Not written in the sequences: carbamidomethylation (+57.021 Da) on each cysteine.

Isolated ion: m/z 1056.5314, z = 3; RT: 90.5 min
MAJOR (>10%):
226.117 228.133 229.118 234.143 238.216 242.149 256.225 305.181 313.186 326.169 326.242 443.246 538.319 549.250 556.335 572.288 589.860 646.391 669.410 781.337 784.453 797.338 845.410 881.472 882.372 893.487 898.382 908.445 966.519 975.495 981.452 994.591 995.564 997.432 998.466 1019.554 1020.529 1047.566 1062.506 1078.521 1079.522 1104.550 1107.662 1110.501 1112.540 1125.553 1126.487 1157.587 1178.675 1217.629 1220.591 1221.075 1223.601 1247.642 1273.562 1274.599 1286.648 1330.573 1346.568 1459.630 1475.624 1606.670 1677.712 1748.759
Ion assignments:
234.143	y2 +SK
305.181	y3 +A
549.250	y5 +DE
781.337	y7 +TM
882.372	y8 +T
981.452	y9 +V
1110.501	y10 +E
1273.562	y11 +Y
1330.573	y12 +G
1459.630	y13 +E
1606.670	y14 +M(+15.99)
1677.712	y15 +A
1748.759	y16 +A
326.242	b3 +VLI
556.335	b5 +TE
669.410	b6 +I
784.453	b7 +D
994.591	b9 +PI
1107.662	b10 +I
538.319	b5-H2O
313.186	int ALQ
326.169	int IDP
ID: VLITEIDPIIALQAAM(+15.99)EGYEVTTMDEASK (prob. 0.85); or VLITEIDPIIALQAAMEGYEVTTM(+15.99)DEASK (prob. 0.10)
The site of the modification is ambiguous.
Elemental formula: C138H227N31O49S2
Precursor mass error: +1.8 ppm
Matched intensity: 41%
Bonds covered: 19 of 28
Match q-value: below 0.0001
Protein: Adenosylhomocysteinase (A0A7M6UV94)
Taxon: Nasonia vitripennis
Order not shown by the fragments: V1-I3, T4-E5, P8-I9, A11-Q13, T23-M24, D25-E26, S28-K29

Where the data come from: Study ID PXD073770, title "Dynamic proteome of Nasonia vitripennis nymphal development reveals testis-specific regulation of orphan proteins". Source species: Nasonia vitripennis. The protease here was trypsin. Recorded on Q Exactive HF.